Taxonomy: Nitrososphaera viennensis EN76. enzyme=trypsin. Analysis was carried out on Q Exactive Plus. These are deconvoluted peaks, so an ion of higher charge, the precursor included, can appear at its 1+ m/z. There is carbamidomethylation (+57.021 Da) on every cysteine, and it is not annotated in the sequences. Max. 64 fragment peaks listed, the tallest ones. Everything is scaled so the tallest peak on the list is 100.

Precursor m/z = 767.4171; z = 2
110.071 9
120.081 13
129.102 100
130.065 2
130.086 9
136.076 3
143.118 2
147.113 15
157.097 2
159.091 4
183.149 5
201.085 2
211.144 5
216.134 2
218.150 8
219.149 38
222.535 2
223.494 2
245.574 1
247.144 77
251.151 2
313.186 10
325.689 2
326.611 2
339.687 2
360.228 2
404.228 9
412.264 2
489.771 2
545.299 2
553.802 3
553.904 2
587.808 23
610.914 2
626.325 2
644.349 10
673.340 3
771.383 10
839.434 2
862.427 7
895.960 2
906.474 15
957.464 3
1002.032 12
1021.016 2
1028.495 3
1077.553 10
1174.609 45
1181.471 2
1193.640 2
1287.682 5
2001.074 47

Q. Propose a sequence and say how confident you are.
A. VFLPSKSEIEWAK
Reliability: very strong

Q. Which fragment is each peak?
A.
mz,ion
120.081,Imm-F
129.102,y1-H2O
130.086,y1-NH3
147.113,y1
159.091,Imm-W
183.149,internal LP-CO
211.144,internal LP
216.134,internal SK
218.150,y2
219.149,a2
247.144,b2
313.186,internal PSK
360.228,b3
404.228,y3
587.808,y10++
644.349,y11++
862.427,y7
1077.553,y9
1174.609,y10
1287.682,y11

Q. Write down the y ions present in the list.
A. y1, y2, y3, y7, y9, y10 and y11.

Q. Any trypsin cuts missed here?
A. 1, C-terminal to K6.

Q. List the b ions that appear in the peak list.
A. b2 and b3.